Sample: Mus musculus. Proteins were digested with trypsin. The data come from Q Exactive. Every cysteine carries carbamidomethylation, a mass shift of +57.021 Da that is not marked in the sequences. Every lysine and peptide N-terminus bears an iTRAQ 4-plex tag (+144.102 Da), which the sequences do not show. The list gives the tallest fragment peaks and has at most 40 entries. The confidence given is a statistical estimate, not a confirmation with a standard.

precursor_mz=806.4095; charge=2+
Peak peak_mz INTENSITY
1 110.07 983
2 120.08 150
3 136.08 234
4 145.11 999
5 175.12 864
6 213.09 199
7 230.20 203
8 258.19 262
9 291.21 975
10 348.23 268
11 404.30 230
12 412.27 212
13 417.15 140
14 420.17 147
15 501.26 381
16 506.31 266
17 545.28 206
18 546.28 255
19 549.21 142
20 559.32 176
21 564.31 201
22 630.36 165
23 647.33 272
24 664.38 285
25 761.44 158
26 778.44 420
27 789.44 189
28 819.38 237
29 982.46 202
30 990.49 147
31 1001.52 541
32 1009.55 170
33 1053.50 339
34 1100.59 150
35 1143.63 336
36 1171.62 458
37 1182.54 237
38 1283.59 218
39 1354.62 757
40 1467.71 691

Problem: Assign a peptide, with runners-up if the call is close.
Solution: IATEACQQMFLR
Match probability: 99%

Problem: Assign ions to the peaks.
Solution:
mz,ion
175.12,y1
982.46,y7
1053.50,y8
1182.54,y9
1283.59,y10
1354.62,y11
258.19,b1
559.32,b4
630.36,b5
412.27,b3-H2O
230.20,a1
417.15,int. CQQ
120.08,immonium F
145.11,whole tag

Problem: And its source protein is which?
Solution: Histone H2B variant L1 (H2bl1, Q9D9Z7), residues 72 to 83.

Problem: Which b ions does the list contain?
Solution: b1, b4 and b5.

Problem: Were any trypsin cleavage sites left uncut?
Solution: No site was missed.